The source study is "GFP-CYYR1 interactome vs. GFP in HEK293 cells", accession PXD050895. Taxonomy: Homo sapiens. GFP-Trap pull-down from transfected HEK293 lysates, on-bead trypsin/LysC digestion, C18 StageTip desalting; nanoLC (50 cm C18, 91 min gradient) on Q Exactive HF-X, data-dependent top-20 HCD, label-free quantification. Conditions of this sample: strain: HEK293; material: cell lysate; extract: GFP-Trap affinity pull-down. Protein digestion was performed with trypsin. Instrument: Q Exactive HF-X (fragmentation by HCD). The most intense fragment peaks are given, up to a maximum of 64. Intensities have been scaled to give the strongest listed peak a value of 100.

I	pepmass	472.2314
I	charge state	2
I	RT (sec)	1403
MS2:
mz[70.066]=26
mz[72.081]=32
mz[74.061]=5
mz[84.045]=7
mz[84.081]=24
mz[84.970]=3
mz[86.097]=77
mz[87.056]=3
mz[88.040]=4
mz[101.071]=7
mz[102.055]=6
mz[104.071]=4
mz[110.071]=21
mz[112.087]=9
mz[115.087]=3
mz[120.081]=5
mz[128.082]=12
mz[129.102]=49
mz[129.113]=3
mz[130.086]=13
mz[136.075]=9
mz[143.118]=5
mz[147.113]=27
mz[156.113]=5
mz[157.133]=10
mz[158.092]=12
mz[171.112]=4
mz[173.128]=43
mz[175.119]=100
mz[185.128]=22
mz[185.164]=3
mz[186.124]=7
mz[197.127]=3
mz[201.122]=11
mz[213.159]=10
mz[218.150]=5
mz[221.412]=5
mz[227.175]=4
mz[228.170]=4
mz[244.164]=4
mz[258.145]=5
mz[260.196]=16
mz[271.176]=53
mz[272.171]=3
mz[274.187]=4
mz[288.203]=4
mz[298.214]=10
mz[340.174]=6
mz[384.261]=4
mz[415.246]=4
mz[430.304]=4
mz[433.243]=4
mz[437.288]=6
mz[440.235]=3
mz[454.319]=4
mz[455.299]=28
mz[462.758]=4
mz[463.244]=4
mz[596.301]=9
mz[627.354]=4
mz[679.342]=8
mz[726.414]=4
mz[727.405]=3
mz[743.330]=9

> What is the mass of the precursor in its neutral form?
Neutral mass = 2 × (m/z − 1.00728) = 942.448 Da.

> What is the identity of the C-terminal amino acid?
K (lysine).

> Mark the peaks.
84.045 is imm(Q-17), 84.081 is imm(K-17), 86.097 is imm(L/I), 101.071 is imm(Q), 129.102 is y1-18, 130.086 is y1-17, 136.075 is imm(Y), 147.113 is y1, 173.128 is a2, 201.122 is b2, 258.145 is y2-17, 433.243 is y4, 596.301 is y5, 679.342 is y6-64, 743.330 is y6

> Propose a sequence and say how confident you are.
SLM[Oxidation]YSAQK
Confidence: confident, 99%

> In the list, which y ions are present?
y1, y4, y5 and y6.